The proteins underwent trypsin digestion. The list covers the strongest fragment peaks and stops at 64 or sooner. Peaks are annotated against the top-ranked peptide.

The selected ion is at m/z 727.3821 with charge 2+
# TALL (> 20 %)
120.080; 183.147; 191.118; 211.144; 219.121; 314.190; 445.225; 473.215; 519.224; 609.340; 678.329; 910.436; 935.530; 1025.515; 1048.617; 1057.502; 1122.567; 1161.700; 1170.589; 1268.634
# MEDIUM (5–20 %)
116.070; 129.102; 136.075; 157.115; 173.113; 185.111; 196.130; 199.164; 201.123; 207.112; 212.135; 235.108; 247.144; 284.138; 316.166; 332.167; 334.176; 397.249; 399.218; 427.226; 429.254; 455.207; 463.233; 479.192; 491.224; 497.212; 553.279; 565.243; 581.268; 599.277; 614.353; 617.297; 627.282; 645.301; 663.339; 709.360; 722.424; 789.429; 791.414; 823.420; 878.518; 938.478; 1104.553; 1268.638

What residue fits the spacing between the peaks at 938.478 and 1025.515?
A difference of 87.037 is observed; it matches serine (S), residue mass 87.032.

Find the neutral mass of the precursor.
1452.750 Da, where the mass equals 2 times (m/z − 1.00728).

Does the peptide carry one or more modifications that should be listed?
Modifications to report: none.

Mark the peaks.
1122.567 -> y10; 120.080 -> Imm-F; 191.118 -> a2; 678.329 -> y6; 1025.515 -> y9; 314.190 -> b3-H2O; 129.102 -> y1-H2O; 938.478 -> y8; 791.414 -> y7; 565.243 -> y5; 429.254 -> b4; 553.279 -> y10-NH3^2; 663.339 -> b6; 1104.553 -> y10-H2O

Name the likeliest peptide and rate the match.
AFLPSFILSDESK
Probability: 99%
Competing matches: none close

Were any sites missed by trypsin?
Zero.

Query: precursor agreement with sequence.
Compared with the calculated m/z (727.3823), the error amounts to -0.3 ppm.

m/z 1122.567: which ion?
The identity of the m/z 1122.567 peak is y10: the last 10 residues (PSFILSDESK), charge 1+.